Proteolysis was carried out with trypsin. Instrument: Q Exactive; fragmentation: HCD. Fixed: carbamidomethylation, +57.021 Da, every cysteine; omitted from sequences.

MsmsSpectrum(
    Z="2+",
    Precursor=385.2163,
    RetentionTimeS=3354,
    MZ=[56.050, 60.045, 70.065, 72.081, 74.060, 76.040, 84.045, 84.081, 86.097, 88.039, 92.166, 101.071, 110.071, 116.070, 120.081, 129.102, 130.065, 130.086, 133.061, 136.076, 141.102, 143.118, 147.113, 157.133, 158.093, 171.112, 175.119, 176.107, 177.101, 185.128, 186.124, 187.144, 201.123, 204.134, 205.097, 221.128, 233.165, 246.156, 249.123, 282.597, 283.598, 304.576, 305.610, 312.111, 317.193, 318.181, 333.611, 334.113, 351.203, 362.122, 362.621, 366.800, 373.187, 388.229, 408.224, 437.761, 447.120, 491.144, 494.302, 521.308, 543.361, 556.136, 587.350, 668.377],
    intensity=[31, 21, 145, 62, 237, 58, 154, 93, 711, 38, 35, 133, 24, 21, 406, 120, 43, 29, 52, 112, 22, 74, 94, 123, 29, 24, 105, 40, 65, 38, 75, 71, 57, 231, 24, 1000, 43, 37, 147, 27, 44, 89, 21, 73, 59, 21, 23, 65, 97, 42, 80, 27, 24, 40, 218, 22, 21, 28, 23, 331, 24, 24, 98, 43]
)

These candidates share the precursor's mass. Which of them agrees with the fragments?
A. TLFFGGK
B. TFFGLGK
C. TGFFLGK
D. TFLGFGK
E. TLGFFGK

Best fit: D

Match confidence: confident
Peak annotations: 147.113 -> y1 +K; 204.134 -> y2 +G; 351.203 -> y3 +F; 408.224 -> y4 +G; 521.308 -> y5 +L; 668.377 -> y6 +F; 249.123 -> b2 +TF; 129.102 -> y1-H2O; 130.086 -> y1-NH3; 186.124 -> y2-H2O; 74.060 -> a1; 221.128 -> a2; 143.118 -> internal-LG-CO; 171.112 -> internal-LG; 177.101 -> internal-GF-CO; 205.097 -> internal-GF; 318.181 -> internal-FLG; 84.081 -> imm K-NH3; 86.097 -> imm L/I; 120.081 -> imm F